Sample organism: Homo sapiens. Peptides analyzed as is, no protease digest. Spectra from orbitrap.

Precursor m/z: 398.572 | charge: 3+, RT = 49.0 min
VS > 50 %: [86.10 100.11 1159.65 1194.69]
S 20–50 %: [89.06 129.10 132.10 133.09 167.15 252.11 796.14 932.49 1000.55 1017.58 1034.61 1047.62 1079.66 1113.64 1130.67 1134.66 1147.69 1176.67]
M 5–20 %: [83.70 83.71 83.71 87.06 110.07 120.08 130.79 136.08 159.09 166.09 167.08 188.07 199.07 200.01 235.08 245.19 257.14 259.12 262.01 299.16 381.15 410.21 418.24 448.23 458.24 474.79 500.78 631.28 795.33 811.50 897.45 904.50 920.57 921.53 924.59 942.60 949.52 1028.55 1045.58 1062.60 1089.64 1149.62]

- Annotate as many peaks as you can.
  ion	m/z
y(1)	132.10
y(2)	245.19
y(8)	942.60
y(9)	1079.66
b(2)	252.11
b(3)	381.15
b(8)	949.52
b(9)	1062.60
y(8)-H2O	924.59
b(2)-NH3	235.08
b(7)-NH3 2+	410.21
b(8)-NH3	932.49
b(9)-NH3	1045.58
a(1)	87.06
a(8)	921.53
a(9)	1034.61
L/I immonium	86.10
H immonium	110.07

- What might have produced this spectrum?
  #1 NHEKAQKLLL | 99%

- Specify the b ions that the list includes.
  b2, b3, b8 and b9.